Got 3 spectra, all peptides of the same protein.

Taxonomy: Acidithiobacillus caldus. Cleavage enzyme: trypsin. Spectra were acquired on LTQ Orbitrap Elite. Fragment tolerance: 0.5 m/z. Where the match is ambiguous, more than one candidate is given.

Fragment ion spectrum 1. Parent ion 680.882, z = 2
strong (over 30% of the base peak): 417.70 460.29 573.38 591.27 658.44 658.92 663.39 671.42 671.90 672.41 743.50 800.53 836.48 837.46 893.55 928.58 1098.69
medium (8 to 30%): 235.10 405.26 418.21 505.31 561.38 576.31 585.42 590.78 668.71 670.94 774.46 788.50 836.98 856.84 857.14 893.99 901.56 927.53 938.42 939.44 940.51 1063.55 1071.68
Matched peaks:
460.29: y4
573.38: y5 +I
743.50: y7 +AV
800.53: y8 +G
928.58: y9 +Q
1098.69: y11 +GL
561.38: b5
788.50: b8 +GAV
901.56: b9 +I
1071.68: b11 +GI
235.10: a2
405.26: a4
671.90: precursor-H2O++
Proposed peptide: YVGLQGAVIGIDR (confident)

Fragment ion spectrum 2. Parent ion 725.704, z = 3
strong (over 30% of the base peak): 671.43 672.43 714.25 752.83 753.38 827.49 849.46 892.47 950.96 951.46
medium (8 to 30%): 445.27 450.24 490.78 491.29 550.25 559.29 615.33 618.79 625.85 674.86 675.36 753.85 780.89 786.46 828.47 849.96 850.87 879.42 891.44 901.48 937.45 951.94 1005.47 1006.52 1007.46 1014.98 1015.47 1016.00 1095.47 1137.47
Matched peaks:
445.27: y4
671.43: y6 +PE
786.46: y7 +D
490.78: y9++ +GH
1095.47: y10 +D
674.86: y13++ +PGV
780.89: y15++ +VI
849.46: y16++ +H
615.33: b5
714.25: b6 +V
827.49: b7 +I
752.83: b14++
901.48: b17++ +PEA
950.96: b18++ +V
1015.47: b19++ +K
892.47: b17-H2O++
450.24: a4 or y13+++
672.43: y6 13C
828.47: b7 13C
Proposed peptide: AYGWHVIPGVDGHDPEAVKK (confident)

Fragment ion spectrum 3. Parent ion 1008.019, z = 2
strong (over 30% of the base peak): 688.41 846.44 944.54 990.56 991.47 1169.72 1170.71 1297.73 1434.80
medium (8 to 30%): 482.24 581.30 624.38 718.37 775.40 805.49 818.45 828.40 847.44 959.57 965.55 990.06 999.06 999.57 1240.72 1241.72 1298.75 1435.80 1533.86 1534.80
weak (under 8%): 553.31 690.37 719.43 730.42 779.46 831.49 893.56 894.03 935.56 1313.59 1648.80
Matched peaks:
831.49: y7
959.57: y9 +GA
1169.72: y11 +PL
1240.72: y12 +A
1297.73: y13 +G
1434.80: y14 +H
1533.86: y15 +V
1648.80: y16 +D
893.56: y17++ +H
482.24: b5
581.30: b6 +V
718.37: b7 +H
775.40: b8 +G
846.44: b9 +A
1313.59: b14
828.40: b9-H2O
553.31: a6
690.37: a7
818.45: a9
999.06: precursor-H2O++
719.43: b7 13C
847.44: b9 13C
1170.71: y11 13C
1241.72: y12 13C
1298.75: y13 13C
1435.80: y14 13C
1534.80: y15 13C
Proposed peptide: AGTHDVHGAPLGAEEIALTR (confident)

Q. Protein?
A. Transketolase (BAE27_14770, A0A1E7YWH2).

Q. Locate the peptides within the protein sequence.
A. AYGWHVIPGVDGHDPEAVKK (208-227), AGTHDVHGAPLGAEEIALTR (256-275), YVGLQGAVIGIDR (625-637).

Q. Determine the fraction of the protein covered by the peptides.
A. The protein has 665 residues and they cover 53 of them (8%).